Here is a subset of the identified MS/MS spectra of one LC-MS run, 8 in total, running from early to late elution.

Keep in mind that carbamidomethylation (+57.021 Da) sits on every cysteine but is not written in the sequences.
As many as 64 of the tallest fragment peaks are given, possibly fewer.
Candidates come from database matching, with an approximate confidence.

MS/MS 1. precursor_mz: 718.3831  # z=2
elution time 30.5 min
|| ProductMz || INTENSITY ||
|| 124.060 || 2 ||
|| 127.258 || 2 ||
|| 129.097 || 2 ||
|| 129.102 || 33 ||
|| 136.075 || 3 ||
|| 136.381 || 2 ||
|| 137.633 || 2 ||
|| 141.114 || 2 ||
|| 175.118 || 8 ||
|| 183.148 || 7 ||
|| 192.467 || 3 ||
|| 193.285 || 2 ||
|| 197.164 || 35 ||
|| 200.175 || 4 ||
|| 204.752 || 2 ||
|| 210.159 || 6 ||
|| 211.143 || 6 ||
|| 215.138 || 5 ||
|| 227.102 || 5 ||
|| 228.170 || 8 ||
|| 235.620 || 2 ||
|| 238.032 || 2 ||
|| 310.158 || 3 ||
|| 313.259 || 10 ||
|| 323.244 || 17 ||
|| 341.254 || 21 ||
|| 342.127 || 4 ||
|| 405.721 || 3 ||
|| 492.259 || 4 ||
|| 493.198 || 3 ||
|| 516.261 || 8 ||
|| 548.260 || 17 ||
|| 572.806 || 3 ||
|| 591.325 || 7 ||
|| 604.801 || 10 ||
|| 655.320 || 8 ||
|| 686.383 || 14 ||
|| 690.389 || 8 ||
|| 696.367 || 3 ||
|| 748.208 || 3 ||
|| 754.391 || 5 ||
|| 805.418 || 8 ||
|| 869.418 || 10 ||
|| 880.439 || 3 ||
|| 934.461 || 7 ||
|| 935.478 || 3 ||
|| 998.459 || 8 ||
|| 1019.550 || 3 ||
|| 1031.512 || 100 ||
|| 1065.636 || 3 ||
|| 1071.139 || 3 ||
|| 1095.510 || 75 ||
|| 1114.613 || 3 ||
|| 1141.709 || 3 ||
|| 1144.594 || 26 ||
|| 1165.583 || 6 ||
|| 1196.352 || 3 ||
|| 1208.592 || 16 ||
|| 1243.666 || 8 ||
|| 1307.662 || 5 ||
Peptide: KVLPEDVYAVM[Oxidation]R - very high, 99%
Calculated mass: 1434.7541 Da | Bonds covered: 10 of 11
Annotation: y1 175.118, y4 492.259, y5 655.320, y6 754.391, y7 869.418, y8 998.459, y9 1095.510, y9++ 548.260, y10 1208.592, y10++ 604.801, y11 1307.662, b2 228.170, b3 341.254, b10 1114.613, y5-CH4SO 591.325, y6-CH4SO 690.389, y7-CH4SO 805.418, y8-CH4SO 934.461, y9-CH4SO 1031.512, y9-CH4SO++ 516.261, y10-CH4SO 1144.594, y10-CH4SO++ 572.806, y11-CH4SO 1243.666, b2-H2O 210.159, b2-NH3 211.143, b3-H2O 323.244, a2 200.175, a3 313.259, prec-CH4SO++ 686.383, internal-PE 227.102, internal-PED 342.127, imm(Y) 136.075

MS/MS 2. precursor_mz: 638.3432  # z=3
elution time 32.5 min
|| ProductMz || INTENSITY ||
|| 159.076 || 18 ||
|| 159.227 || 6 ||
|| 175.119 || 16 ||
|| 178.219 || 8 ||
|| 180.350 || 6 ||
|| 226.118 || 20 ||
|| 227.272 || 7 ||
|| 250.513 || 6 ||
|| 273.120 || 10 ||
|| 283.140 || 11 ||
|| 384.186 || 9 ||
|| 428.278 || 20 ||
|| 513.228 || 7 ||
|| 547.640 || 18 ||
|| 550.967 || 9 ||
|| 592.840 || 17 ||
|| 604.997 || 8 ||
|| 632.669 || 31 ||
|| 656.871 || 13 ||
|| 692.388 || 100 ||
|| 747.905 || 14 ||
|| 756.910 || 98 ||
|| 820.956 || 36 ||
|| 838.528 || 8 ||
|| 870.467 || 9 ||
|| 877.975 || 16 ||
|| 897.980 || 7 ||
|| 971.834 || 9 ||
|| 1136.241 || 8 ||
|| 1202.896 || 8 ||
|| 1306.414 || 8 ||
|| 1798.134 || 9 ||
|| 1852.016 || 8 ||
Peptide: TGNKEAQAEEALLNRIR - very high, 99%
Calculated mass: 1912.0126 Da | Bonds covered: 8 of 16
Annotation: y1 175.119, y7++ 428.278, y10++ 592.840, y11++ 656.871, y12++ 692.388, y13++ 756.910, y14++ 820.956, y14+++ 547.640, y15++ 877.975, b2 159.076, b3 273.120, y7-NH3 838.528, y13-H2O++ 747.905, y16-NH3++ 897.980, b4-NH3 384.186, b5-NH3 513.228, prec-NH3+++ 632.669

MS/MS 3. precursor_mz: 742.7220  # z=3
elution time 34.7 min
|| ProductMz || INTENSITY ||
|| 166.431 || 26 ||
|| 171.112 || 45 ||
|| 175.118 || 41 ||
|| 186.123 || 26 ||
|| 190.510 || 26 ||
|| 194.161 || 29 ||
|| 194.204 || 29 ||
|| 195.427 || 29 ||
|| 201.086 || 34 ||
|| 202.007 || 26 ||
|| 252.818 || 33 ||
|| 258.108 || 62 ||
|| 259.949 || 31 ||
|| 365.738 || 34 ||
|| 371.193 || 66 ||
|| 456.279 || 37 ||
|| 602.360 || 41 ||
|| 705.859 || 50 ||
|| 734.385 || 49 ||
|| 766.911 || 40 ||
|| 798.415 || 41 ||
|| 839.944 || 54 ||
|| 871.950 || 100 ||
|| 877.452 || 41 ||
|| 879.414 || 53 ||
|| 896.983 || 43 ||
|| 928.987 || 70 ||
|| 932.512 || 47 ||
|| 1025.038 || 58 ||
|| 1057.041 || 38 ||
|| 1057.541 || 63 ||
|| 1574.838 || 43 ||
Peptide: IGEAIFGKKEFEM[Oxidation]QNVITR - very high, 99%
Calculated mass: 2225.1514 Da | Bonds covered: 9 of 18
Annotation: y1 175.118, y5 602.360, y7 877.452, y11++ 705.859, y13++ 798.415, y14++ 871.950, y18++ 1057.041, b2 171.112, b4 371.193, y3-H2O++ 186.123, y14-CH4SO++ 839.944, y18-CH4SO++ 1025.038, internal-GEA 258.108, y18++ M+1 1057.541

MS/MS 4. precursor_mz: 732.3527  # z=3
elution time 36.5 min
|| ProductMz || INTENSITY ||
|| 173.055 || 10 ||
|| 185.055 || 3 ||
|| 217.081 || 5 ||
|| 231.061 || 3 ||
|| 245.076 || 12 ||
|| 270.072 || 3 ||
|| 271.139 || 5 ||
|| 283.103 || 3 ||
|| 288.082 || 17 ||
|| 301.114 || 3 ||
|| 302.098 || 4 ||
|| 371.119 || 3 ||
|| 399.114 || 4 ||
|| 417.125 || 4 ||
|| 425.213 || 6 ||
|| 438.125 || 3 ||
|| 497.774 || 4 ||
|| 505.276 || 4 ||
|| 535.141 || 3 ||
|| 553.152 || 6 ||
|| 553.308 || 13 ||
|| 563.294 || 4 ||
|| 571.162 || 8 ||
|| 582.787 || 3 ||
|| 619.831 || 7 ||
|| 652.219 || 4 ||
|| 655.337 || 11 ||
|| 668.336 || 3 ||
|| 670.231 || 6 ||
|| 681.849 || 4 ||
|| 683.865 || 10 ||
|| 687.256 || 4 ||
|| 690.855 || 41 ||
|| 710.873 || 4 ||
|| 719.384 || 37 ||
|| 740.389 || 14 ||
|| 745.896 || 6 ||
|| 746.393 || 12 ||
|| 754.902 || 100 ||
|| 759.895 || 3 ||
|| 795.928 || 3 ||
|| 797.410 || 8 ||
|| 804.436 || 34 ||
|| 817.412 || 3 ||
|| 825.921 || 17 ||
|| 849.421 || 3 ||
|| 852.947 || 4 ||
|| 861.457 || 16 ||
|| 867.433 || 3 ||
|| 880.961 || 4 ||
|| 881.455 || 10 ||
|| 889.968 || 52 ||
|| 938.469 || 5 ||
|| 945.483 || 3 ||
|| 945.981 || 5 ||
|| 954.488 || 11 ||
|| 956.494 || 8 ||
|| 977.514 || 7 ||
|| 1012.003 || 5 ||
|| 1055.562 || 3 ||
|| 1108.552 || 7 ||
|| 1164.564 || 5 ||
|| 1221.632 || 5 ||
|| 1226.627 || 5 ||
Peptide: GDDEGNVAAQLMGIRDYSRK - very high, 99%
Calculated mass: 2194.0437 Da | Bonds covered: 13 of 19
Annotation: y4 553.308, y5 668.336, y8++ 497.774, y9++ 563.294, y10++ 619.831, y11++ 683.865, y12++ 719.384, y13++ 754.902, y14++ 804.436, y15++ 861.457, y16++ 889.968, y17++ 954.488, y18++ 1012.003, b2 173.055, b3 288.082, b4 417.125, b7 687.256, y8-NH3 977.514, y9-NH3 1108.552, y10-NH3 1221.632, y12-NH3++ 710.873, y13-H2O++ 745.896, y13-NH3++ 746.393, y14-NH3++ 795.928, y15-NH3++ 852.947, y16-H2O++ 880.961, y16-NH3++ 881.455, y17-H2O++ 945.483, y17-NH3++ 945.981, b3-H2O 270.072, b4-H2O 399.114, b6-NH3 571.162, b7-NH3 670.231, internal-DE-CO 217.081, internal-DD 231.061, internal-DE 245.076, internal-GNV 271.139, internal-EGN-H2O 283.103, internal-EGN 301.114, internal-DEG 302.098

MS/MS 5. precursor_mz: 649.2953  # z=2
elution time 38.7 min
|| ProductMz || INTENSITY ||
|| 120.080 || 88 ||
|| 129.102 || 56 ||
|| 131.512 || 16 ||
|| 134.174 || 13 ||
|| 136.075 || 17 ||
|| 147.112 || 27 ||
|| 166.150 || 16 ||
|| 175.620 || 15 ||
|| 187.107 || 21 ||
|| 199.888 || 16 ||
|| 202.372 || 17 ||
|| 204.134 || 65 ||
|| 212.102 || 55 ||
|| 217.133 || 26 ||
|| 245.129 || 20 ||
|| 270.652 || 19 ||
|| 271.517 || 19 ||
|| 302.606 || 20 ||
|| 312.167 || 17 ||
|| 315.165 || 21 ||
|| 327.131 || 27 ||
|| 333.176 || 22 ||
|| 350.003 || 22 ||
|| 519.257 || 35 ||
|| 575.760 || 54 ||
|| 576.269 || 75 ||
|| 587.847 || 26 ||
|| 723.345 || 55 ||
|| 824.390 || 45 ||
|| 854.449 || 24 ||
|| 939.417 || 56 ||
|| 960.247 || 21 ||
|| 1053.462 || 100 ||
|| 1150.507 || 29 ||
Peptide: FPNDTFGWEGK - very high, 99%
Calculated mass: 1296.5775 Da | Bonds covered: 10 of 10
Annotation: y1 147.112, y2 204.134, y3 333.176, y4 519.257, y5 576.269, y6 723.345, y7 824.390, y8 939.417, y9 1053.462, y10 1150.507, y10++ 575.760, b2 245.129, y1-H2O 129.102, y2-NH3 187.107, y3-H2O 315.165, a2 217.133, internal-PN 212.102, internal-PND 327.131, imm(F) 120.080

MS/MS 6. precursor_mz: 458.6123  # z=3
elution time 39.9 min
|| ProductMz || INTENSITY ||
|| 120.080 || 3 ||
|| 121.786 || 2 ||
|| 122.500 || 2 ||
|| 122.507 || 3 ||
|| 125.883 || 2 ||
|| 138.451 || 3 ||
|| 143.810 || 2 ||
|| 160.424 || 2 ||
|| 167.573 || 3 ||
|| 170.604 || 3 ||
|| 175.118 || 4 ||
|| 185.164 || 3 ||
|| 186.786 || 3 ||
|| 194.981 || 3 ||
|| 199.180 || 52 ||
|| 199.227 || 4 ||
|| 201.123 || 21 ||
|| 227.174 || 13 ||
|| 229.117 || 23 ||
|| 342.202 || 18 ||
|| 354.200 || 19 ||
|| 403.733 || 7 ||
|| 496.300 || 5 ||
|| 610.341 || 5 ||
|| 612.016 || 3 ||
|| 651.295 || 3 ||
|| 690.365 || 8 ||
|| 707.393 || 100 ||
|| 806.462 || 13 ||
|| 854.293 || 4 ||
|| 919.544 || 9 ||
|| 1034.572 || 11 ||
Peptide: LLIDIVPNHIAR - very high, 99%
Calculated mass: 1372.8191 Da | Bonds covered: 8 of 11
Annotation: y1 175.118, y4 496.300, y5 610.341, y6 707.393, y6++ 354.200, y7 806.462, y7++ 403.733, y8 919.544, y9 1034.572, b2 227.174, y6-NH3 690.365, a2 199.180, internal-ID-CO 201.123, internal-ID 229.117, internal-LID 342.202

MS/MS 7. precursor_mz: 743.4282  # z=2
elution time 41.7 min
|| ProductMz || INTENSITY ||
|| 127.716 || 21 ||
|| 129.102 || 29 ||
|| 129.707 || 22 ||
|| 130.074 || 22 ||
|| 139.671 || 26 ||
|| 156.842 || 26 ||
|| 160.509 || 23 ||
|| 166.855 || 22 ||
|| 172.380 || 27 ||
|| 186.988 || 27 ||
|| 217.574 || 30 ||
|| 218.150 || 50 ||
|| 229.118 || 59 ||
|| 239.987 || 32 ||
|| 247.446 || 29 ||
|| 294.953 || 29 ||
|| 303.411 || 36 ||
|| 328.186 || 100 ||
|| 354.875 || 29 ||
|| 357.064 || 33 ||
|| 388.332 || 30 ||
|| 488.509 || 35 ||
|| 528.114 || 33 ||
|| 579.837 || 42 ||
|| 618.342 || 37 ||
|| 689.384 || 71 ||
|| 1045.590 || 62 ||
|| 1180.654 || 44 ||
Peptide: LDVLDLKAISAEAK - high, 90%
Calculated mass: 1484.8450 Da | Bonds covered: 6 of 13
Annotation: y2 218.150, y6 618.342, y7 689.384, y10 1045.590, y11++ 579.837, b2 229.118, b3 328.186, y1-H2O 129.102

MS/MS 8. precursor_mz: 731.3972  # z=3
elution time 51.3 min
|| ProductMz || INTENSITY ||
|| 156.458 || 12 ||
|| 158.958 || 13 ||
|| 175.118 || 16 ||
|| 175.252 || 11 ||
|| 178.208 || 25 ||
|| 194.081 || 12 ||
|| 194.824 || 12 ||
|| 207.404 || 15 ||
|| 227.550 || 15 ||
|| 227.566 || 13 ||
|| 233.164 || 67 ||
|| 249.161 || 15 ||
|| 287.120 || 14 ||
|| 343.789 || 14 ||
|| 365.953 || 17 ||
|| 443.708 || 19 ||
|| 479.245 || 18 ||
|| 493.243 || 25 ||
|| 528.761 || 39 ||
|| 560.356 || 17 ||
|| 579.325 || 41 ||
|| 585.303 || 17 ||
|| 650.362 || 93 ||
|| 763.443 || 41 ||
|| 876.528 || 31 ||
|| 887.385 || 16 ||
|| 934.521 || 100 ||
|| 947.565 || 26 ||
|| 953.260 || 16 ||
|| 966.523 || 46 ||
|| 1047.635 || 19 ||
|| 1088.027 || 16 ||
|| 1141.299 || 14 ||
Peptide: FIPM[Oxidation]NEREIVALIAYIQR - high, 90%
Calculated mass: 2191.1823 Da | Bonds covered: 7 of 17
Annotation: y1 175.118, y4 579.325, y5 650.362, y6 763.443, y7 876.528, y8 947.565, y16++ 966.523, y16-CH4SO++ 934.521, a2 233.164

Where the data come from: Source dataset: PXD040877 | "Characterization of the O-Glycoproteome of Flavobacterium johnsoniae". organism=Flavobacterium johnsoniae UW101. Sample details: strain: UW101; extract: SDS-PAGE gel bands, trypsin digest. The peptides come from proteins digested with trypsin. MS instrument: Orbitrap Fusion Lumos.